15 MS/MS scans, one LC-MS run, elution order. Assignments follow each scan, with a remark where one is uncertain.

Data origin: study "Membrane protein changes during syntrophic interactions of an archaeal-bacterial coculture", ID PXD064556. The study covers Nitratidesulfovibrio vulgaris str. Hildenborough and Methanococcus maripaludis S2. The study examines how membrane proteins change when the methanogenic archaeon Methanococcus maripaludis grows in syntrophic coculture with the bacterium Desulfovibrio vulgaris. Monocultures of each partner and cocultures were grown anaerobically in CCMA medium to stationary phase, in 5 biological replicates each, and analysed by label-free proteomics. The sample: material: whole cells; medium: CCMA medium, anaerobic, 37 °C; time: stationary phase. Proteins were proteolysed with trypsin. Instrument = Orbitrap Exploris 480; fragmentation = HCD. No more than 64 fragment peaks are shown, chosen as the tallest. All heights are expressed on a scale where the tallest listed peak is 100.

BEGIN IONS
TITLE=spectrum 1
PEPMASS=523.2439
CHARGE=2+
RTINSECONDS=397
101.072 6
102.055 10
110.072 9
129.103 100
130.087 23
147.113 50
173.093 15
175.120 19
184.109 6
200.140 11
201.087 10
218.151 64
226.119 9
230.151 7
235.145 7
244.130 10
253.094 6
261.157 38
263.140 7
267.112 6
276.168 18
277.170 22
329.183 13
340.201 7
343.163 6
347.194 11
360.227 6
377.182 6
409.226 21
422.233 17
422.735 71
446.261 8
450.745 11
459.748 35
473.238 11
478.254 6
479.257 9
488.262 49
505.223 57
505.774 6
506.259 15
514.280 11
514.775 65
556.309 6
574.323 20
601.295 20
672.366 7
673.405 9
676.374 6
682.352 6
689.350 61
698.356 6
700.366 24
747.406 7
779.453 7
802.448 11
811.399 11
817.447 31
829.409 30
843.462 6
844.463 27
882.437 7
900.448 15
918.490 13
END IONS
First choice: no peptide assigned
Several fragments fit a peptide of similar m/z: AGTKDQVEAK [z=2] - 147.113 y1, 218.151 y2, 347.194 y3, 446.261 y4, 473.238 b5, 574.323 y5, 601.295 b6, 689.350 y6, 700.366 b7, 817.447 y7, 829.409 b8, 900.448 b9, 918.490 y8

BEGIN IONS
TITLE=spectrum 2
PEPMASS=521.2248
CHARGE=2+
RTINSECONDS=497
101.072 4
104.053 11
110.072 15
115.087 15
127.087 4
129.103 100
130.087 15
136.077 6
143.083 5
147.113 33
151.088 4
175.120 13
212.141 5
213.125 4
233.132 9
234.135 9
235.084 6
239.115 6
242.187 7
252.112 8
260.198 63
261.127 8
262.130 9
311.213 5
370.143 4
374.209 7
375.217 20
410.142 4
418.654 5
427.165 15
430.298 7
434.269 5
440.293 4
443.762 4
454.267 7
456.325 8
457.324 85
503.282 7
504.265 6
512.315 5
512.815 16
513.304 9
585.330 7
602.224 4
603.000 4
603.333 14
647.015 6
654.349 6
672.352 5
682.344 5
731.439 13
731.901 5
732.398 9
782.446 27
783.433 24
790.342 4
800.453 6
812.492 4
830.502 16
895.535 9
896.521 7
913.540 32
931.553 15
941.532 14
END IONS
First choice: unassigned

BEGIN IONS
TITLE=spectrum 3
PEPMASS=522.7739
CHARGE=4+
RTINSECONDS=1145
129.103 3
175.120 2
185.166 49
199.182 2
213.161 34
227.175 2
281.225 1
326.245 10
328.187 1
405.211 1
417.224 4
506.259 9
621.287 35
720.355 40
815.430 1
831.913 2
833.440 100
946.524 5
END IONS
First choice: no reliable match
Several fragments fit a peptide of similar m/z: VILVDTTER [z=2] - 175.120 y1, 213.161 b2, 326.245 b3, 405.211 y3, 506.259 y4, 621.287 y5, 720.355 y6, 833.440 y7, 946.524 y8

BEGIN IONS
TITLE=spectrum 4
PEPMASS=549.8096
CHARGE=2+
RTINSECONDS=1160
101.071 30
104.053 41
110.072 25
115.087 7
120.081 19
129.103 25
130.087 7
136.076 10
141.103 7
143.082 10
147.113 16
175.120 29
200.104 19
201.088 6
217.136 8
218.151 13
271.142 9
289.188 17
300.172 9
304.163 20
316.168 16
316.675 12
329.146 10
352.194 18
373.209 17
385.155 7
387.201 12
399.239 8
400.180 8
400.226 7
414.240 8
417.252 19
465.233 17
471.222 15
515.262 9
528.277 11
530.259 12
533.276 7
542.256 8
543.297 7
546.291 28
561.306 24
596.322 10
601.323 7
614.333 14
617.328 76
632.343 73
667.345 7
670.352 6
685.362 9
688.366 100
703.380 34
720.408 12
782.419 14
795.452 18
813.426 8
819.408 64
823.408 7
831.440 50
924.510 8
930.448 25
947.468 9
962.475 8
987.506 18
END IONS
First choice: LWLRPEER
Certainty: 50%
Identified fragments: 175.120 y1, 300.172 b2, 304.163 y2, 400.226 y6(2+), 530.259 y4, 782.419 y6-NH3, 795.452 b6

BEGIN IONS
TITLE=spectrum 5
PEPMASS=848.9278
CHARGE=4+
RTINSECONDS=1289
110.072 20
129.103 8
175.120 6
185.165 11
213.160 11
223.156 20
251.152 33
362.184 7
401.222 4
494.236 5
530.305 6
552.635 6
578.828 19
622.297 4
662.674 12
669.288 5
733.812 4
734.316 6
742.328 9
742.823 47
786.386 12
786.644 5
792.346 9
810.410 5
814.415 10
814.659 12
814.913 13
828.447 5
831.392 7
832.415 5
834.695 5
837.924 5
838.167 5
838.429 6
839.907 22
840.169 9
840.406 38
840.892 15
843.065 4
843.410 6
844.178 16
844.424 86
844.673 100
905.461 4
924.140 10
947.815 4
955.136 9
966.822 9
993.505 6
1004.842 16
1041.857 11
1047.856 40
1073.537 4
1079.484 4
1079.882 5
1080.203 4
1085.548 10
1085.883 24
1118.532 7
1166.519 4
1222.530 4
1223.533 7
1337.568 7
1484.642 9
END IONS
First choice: unassigned

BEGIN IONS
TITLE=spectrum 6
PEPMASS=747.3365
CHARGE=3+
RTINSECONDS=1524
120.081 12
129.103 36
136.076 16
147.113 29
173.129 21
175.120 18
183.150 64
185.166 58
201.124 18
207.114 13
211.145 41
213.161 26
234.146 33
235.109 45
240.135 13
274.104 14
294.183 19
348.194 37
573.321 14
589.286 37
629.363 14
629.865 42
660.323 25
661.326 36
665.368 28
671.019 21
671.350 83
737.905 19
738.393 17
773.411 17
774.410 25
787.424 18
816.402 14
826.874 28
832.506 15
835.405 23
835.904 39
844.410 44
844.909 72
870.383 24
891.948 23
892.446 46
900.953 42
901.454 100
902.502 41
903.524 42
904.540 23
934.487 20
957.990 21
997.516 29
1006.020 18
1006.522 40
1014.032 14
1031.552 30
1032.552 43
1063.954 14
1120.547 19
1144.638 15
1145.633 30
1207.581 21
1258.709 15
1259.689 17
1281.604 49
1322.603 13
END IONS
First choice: none found

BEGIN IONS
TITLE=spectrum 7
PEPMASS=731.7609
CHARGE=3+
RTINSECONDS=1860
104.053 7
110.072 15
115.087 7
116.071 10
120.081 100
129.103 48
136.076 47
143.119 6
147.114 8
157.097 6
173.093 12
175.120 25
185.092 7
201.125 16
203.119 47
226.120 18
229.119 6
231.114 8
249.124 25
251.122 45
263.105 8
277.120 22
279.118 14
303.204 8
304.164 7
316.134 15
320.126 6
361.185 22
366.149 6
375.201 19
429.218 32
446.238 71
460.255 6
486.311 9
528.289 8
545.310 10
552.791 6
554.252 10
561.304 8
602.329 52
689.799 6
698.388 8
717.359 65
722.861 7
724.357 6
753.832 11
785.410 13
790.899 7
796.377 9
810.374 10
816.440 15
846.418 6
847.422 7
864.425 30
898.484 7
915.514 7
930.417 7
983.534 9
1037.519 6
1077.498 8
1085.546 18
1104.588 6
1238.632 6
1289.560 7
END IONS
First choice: no peptide assigned

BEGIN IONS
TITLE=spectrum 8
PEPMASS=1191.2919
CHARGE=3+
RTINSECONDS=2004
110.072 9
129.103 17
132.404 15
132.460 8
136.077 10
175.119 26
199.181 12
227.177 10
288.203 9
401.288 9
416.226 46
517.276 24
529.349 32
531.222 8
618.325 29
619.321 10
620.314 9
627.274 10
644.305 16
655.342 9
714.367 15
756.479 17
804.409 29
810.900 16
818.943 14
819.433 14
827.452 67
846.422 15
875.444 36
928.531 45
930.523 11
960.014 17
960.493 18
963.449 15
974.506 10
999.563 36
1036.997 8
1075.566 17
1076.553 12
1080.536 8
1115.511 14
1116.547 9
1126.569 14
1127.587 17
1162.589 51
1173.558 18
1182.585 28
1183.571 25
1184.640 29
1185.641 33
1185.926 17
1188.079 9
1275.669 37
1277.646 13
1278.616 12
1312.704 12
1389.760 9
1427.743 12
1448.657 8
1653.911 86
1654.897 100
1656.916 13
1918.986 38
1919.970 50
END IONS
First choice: not identified

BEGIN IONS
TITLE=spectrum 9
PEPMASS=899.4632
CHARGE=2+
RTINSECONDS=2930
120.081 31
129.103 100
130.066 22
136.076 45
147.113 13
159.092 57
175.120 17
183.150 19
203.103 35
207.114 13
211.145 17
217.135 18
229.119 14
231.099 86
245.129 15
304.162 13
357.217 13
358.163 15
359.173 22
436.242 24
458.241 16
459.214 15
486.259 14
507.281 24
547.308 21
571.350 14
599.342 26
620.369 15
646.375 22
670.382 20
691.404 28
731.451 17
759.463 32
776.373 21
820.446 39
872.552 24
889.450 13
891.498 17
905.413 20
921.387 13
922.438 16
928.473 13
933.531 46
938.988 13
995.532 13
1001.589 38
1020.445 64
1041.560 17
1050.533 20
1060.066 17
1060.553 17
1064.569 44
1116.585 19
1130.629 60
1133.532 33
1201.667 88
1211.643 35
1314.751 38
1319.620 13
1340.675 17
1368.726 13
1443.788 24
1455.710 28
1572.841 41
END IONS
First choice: no peptide assigned

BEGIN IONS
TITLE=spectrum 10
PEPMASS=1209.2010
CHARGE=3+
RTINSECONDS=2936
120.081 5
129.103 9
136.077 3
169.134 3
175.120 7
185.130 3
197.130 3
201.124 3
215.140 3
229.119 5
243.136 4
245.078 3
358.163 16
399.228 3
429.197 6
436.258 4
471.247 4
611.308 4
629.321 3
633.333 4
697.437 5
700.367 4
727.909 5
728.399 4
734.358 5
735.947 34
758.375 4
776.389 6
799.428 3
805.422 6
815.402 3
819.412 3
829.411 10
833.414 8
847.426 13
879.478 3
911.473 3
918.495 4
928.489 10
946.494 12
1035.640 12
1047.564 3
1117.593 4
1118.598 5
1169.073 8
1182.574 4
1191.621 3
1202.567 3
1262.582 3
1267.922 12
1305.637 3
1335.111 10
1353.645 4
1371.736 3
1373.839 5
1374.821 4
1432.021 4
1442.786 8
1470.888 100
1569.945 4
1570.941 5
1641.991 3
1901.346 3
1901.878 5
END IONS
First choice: unknown

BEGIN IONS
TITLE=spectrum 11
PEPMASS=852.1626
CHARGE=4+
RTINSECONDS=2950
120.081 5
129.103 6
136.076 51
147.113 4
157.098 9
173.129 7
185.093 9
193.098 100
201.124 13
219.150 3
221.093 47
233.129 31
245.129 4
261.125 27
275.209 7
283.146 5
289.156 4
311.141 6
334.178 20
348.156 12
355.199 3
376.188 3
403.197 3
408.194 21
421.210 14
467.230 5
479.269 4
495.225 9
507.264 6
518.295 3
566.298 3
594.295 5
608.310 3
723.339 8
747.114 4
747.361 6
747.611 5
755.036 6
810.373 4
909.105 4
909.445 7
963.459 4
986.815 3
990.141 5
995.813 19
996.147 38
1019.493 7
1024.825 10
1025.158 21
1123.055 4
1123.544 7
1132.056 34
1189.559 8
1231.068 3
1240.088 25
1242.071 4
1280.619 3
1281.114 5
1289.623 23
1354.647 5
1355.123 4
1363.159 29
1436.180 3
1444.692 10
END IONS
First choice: not identified

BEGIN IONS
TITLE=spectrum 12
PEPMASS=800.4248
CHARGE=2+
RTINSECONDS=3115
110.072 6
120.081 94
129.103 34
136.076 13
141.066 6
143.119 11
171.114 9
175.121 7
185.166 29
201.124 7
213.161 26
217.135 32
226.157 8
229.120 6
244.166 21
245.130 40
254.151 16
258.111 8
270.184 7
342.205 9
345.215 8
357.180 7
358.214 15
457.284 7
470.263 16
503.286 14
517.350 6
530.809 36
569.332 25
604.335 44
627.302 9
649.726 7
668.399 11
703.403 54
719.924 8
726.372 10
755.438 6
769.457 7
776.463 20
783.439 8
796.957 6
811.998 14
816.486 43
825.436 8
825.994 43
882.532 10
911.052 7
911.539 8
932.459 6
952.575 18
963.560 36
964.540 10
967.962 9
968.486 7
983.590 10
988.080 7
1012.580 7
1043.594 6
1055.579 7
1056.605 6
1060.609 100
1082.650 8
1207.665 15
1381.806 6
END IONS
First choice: unidentified
Several fragments fit a peptide of similar m/z: LVEQVVDKGSKVVIGVLGTAFPFIVTGTTPK [z=4] - 213.161 b2, 244.166 y2, 342.205 b3, 345.215 y3, 470.263 b4, 569.332 b5, 668.399 b6, 703.403 y7, 816.486 y8, 1055.579 b10, 1060.609 y10, 1207.665 y11, 1381.806 b13

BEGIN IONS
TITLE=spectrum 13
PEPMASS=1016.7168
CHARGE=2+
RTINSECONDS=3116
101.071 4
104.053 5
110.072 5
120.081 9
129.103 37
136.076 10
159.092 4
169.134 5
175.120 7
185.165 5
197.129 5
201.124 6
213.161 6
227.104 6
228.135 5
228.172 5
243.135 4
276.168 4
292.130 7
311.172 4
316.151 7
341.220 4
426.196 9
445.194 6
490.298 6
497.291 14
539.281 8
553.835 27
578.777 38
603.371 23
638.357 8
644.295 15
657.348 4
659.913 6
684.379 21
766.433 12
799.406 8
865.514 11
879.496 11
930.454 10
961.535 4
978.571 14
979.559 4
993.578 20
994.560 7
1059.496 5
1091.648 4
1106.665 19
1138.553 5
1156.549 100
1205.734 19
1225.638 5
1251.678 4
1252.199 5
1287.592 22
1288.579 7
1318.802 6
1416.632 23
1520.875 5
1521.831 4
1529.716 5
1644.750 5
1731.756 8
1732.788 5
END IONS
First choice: not identified
Several fragments fit a peptide of similar m/z: KVPVNDIVQLVISDIEMPEMDGHTLTR [z=3] - 175.120 y1, 228.172 b2, 276.168 y2, 490.298 y4, 684.379 y6, 799.406 y7, 865.514 b8, 993.578 b9, 1156.549 y10, 1318.802 b12, 1416.632 y12, 1520.875 b14, 1529.716 y13

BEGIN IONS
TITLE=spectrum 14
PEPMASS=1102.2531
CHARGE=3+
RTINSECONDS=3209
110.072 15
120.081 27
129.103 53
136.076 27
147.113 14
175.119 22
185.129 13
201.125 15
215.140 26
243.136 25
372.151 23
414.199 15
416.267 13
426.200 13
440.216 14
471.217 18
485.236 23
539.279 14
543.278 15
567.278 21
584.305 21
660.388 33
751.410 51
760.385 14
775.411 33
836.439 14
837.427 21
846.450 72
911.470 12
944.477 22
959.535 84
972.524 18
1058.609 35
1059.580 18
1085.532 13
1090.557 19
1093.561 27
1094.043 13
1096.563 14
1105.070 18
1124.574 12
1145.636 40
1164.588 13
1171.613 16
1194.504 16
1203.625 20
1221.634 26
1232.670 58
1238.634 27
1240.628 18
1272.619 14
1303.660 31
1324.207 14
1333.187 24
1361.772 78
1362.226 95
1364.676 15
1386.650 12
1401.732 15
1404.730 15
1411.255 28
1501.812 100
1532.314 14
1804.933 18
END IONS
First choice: no confident match
Several fragments fit a peptide of similar m/z: IEGNAVGPVFLHGQGAGSLPTASSVLADLMAVAR [z=3] - 175.119 y1, 243.136 b2, 414.199 b4, 485.236 b5, 584.305 b6, 660.388 y6, 775.411 y7, 846.450 y8, 959.535 y9, 1058.609 y10, 1145.636 y11, 1232.670 y12, 1501.812 y15, 1804.933 b19

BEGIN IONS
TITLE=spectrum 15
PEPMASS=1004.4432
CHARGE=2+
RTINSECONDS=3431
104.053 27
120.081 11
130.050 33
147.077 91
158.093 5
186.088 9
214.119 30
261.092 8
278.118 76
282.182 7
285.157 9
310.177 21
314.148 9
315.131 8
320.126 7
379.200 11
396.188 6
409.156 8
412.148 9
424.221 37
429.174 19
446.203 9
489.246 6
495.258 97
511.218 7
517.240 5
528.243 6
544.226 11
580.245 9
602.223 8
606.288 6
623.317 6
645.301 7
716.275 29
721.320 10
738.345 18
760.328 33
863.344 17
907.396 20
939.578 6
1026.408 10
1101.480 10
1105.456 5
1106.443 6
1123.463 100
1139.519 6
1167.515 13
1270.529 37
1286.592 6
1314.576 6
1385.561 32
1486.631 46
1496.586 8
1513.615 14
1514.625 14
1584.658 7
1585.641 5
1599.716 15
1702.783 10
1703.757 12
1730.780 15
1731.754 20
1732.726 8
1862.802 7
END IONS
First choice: none found